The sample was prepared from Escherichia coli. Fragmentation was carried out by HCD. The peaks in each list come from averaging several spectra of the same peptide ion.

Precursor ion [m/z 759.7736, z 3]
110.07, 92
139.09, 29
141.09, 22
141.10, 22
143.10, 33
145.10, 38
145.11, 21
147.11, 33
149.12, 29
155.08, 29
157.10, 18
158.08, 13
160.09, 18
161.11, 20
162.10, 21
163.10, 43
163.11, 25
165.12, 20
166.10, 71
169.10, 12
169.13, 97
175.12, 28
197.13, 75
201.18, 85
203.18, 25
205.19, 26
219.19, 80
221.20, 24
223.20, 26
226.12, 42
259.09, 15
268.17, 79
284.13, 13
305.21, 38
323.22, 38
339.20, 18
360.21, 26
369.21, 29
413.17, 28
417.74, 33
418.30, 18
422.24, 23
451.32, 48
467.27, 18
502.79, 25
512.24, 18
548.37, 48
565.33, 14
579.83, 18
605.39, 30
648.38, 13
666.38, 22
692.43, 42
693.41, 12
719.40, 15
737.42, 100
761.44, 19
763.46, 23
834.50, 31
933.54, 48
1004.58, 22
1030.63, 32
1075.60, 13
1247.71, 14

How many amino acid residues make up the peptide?
Its length is 18 residues.

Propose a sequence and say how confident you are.
(+304.21)-PYTAPVAATAPVAASGPK(+304.21) (confidence 0.99)

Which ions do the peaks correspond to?
mz,ion
737.42,b4
268.17,APV internal
451.32,y1
548.37,y2
933.54,b6
692.43,y4
305.21,whole tag
1030.63,y8
834.50,y6
605.39,y3
369.21,TAPV internal
763.46,y5
1004.58,b7
666.38,b3
339.20,APVA internal
719.40,b4-H2O
565.33,b2
1247.71,b10
648.38,b3-H2O
1075.60,b8

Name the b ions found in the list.
b2, b3, b4, b6, b7, b8 and b10.

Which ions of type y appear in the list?
y1, y2, y3, y4, y5, y6 and y8.